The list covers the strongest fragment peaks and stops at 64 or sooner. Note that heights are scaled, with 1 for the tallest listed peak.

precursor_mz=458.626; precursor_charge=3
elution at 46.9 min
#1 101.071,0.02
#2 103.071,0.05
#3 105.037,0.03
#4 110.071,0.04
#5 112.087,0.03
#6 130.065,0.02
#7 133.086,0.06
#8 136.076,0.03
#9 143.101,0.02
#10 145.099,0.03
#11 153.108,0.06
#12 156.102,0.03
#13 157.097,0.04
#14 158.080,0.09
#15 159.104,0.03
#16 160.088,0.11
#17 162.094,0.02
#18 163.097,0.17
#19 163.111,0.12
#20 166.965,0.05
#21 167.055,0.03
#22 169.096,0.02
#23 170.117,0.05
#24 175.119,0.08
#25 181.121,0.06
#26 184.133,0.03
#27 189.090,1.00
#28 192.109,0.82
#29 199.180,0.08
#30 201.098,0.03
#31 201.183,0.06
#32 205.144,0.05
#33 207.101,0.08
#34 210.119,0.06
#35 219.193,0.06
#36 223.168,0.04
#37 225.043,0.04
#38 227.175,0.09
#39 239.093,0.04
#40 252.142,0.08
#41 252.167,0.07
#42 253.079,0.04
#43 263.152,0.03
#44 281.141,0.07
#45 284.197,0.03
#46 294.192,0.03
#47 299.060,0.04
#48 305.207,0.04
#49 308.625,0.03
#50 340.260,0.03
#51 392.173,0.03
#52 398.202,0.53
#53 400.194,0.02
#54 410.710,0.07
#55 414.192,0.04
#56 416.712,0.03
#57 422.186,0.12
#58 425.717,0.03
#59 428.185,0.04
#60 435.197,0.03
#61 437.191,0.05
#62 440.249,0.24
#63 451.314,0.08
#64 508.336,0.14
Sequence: ILILGLDGAGK(+304.21)
Reliability: 0.30
Annotated peaks: {"451.314": "y1", "508.336": "y2", "227.175": "b2", "340.260": "b3", "199.180": "a2"}

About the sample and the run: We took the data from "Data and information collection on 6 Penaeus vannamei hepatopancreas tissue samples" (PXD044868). Species of origin: Penaeus vannamei. Recorded for this sample: material: hepatopancreas; treatment: white spot syndrome virus infection; time: 12 h post infection. Digested with trypsin. The instrument was Q Exactive HF.